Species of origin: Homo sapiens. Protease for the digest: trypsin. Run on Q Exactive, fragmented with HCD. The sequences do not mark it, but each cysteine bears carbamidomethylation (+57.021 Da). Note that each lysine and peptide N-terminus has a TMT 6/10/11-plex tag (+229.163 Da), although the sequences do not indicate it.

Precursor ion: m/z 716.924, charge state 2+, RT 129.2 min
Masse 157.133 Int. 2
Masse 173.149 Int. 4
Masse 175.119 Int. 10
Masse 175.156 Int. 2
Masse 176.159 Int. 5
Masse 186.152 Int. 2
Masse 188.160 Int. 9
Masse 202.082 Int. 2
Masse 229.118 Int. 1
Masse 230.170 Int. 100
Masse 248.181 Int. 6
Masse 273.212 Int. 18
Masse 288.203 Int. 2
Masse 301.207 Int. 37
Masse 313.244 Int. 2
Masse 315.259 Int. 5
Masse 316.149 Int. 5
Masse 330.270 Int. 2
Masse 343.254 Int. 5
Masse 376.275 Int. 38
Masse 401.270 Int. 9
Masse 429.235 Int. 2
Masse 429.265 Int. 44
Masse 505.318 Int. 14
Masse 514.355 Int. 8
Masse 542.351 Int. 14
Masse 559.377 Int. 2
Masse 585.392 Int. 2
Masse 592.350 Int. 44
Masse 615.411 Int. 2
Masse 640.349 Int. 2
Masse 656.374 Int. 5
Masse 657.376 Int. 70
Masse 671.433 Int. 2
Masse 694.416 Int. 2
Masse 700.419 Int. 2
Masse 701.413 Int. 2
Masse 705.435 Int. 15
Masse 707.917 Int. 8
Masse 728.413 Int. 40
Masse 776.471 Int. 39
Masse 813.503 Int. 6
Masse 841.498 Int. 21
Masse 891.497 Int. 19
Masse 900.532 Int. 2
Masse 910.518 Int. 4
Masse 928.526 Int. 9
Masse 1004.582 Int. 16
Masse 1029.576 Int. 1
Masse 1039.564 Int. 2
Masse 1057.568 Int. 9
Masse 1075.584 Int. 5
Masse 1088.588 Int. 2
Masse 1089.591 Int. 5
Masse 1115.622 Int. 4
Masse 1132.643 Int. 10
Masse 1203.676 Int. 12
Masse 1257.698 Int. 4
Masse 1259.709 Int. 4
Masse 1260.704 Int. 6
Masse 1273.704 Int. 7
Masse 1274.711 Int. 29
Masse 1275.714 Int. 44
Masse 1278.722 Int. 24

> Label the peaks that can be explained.
cleaved tag at 230.170, b4+ at 657.376, b2+ at 429.265, y3+ at 592.350, b5+ at 728.413, y5+ at 776.471, y1+ at 376.275, b1+ at 301.207, b6+ at 841.498, y6+ at 891.497, a1+ at 273.212, y7+ at 1004.582, y4+ at 705.435, y2+ at 505.318, b3+ at 542.351, y8+ at 1132.643, a2+ at 401.270, b7+ at 928.526, b8+ at 1057.568, precursor-H2O++ at 707.917, a3+ at 514.355, a6+ at 813.503, y8-NH3+ at 1115.622, b7-H2O+ at 910.518, b8-H2O+ at 1039.564, a5+ at 700.419, b4-NH3+ at 640.349, a7+ at 900.532, internal LD at 229.118, a8+ at 1029.576

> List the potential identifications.
AQLDAISEK (very high, 99%)

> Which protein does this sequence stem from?
Nondiscriminating glutamyl-tRNA synthetase EARS2, mitochondrial (EARS2, Q5JPH6), residues 433 to 441.